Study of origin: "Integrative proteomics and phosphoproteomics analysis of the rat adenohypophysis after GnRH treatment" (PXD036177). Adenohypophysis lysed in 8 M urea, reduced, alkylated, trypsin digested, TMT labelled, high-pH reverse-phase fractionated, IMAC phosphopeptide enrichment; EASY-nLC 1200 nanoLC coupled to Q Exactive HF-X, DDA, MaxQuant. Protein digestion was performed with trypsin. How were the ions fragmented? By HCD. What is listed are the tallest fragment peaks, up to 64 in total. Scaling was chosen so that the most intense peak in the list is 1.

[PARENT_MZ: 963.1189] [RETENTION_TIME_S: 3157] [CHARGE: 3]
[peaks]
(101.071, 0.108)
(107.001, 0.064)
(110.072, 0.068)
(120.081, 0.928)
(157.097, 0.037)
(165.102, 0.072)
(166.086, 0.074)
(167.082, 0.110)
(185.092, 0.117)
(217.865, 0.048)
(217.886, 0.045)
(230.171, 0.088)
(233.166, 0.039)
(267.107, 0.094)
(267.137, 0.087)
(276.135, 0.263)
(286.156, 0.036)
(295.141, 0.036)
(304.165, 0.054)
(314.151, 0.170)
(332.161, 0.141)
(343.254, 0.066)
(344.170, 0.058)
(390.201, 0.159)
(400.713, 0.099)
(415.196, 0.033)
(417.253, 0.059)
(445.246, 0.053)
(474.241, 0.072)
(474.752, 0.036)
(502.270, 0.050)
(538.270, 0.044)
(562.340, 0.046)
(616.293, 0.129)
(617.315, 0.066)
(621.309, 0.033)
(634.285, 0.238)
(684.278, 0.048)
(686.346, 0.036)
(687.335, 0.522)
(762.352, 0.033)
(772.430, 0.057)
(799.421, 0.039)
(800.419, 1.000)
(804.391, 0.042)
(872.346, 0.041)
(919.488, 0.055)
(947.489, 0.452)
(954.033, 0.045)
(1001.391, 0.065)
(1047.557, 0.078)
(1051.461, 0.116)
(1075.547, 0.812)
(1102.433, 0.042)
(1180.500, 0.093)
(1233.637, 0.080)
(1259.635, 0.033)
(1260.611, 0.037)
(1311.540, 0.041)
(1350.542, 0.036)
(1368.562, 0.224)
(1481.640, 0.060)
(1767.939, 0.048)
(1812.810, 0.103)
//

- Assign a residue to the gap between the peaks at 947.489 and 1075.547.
  Peak-to-peak difference 128.058; matches glutamine (Q), residue mass 128.059.

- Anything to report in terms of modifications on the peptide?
  Yes, it has a TMT 6/10/11-plex tag on the N-terminus, carbamidomethylation on C1 and carbamidomethylation on C16.

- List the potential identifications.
  (+229.16)-C(+57.02)PEALFQPSFLGMESC(+57.02)GIHETTF
ID confidence: 99%

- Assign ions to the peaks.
  800.419 (b5) | 120.081 (immonium F) | 1075.547 (b7) | 687.335 (b4) | 947.489 (b6) | 276.135 (FQ internal) | 634.285 (y5) | 1368.562 (y12) | 314.151 (PSF-H2O internal) | 390.201 (b1) | 332.161 (PSF internal) | 616.293 (b3) | 185.092 (PS internal) | 1051.461 (y9) | 167.082 (PS-H2O internal) | 101.071 (immonium Q) | 1812.810 (y16) | 1180.500 (y10) | 230.171 (intact tag) | 267.137 (y2) | 1047.557 (a7) | 166.086 (y1) | 110.072 (immonium H) | 1481.640 (y13) | 772.430 (a5) | 919.488 (a6) | 445.246 (PSFL internal) | 502.270 (PSFLG internal) | 804.391 (y7) | 1311.540 (y11) | 157.097 (PS-CO internal) | 1350.542 (y12-H2O) | 1259.635 (b9)

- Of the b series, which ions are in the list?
  b1, b3, b4, b5, b6, b7 and b9.

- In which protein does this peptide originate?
  Actin, cytoplasmic 2 (Actg1, P63259), residues 257 to 279 (shared; other genes: 6).

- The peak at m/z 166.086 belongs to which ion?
  m/z 166.086: y1, the last residue (F), charge 1+.